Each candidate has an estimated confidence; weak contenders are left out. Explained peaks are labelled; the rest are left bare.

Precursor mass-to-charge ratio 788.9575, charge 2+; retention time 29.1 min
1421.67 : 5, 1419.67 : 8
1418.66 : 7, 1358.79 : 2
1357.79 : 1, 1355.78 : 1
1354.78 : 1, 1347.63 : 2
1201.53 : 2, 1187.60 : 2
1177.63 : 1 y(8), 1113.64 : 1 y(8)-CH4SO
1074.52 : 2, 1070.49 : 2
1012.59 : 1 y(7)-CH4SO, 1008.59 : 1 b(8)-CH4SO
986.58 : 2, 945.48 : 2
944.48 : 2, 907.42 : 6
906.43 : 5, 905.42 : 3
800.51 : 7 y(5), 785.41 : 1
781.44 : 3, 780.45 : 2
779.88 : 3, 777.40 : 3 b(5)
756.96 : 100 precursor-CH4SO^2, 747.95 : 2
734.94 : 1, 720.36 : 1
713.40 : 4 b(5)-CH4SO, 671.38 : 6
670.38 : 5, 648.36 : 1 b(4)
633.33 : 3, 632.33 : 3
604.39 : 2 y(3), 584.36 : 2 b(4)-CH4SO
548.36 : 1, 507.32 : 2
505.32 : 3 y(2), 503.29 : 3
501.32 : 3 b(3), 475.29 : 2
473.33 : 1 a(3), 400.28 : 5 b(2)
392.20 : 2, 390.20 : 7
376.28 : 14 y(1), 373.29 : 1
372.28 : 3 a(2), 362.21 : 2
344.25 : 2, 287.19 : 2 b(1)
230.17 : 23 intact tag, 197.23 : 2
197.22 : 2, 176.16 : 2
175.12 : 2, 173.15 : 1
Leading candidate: (tmt)-GITM(ox)EPVVEK(tmt)
Reliability: 99%
Modified residues: a TMT 6/10/11-plex tag on the N-terminus, oxidation on M4 and a TMT 6/10/11-plex tag on K10; Calculated monoisotopic mass: 1575.8948 Da; Precursor mass error: +3.6 ppm; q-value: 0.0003; Neutral mass: 1575.900 Da; Stretches of unproven order: P6-V7
Probable co-eluting peptide: (tmt)-C(cam)IESADYMK(tmt) (2+, m/z 787.90): b(2) 503.29, y(2) 507.32, b(3) 632.33, y(3) 670.38, y(4) 785.41, b(6) 905.42

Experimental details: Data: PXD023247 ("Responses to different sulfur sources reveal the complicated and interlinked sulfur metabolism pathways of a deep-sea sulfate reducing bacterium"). The sample under study is from Oceanidesulfovibrio marinus. Sample conditions: run type: fraction series; strain: CS1; material: cells. Proteins were cut into peptides with trypsin. Acquisition: HCD on Q Exactive Plus.